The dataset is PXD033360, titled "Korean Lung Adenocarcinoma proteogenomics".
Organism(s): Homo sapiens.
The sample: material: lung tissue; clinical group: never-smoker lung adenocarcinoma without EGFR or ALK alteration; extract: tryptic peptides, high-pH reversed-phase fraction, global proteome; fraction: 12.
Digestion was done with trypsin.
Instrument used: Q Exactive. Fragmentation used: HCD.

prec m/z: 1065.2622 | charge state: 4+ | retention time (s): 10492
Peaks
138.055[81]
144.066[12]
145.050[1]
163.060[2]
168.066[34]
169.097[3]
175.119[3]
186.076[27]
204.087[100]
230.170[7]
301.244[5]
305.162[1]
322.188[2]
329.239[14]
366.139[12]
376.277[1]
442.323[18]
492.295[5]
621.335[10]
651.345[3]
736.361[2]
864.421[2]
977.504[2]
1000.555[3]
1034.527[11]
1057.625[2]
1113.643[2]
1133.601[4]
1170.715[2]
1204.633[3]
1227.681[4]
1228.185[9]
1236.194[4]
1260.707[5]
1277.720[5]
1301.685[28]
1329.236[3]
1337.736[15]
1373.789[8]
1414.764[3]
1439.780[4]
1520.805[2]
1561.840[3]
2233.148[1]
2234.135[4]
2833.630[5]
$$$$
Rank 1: (+229.16)-VLPN(+1784.63)GSLFLPAVGIQDEGIFR isolated at M+2
How sure: very likely
Competing matches: -
Modified residues: a TMT 6/10/11-plex tag on the N-terminus and an N-glycan of composition HexNAc4Hex6 on N4 | Elemental formula: C180[13C]4H296N31[15N]O81 | Calculated monoisotopic mass: 4255.0131 Da | Intensity explained: 88% | Bonds covered: 15 of 20 | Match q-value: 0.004 | Source protein: Advanced glycosylation end product-specific receptor (AGER, Q15109) | Position in protein: 78-98 | Organism: Homo sapiens
Fragment annotation: y1 = 175.119 | y2 = 322.188 | y4 = 492.295 | y5 = 621.335 | y6 = 736.361 | y7 = 864.421 | y8 = 977.504 | y9 = 1034.527 | y10 = 1133.601 | y11 = 1204.633 | y12 = 1301.685 | y12(2+) = 651.345 | y13 = 1414.764 | y14 = 1561.840 | b1 = 329.239 | b2 = 442.323 | b8 = 1057.625 | b9 = 1170.715 | y2-NH3 = 305.162 | a1 = 301.244 | HexNAc fragment oxonium = 138.055 | HexNAc fragment oxonium = 144.066 | HexNAc-2H2O oxonium = 168.066 | HexNAc-H2O oxonium = 186.076 | HexNAc oxonium = 204.087 | HexHexNAc oxonium = 366.139 | Y0(2+) = 1236.194 | Y1(2+) = 1337.736 | internal-PA = 169.097 | whole tag = 230.170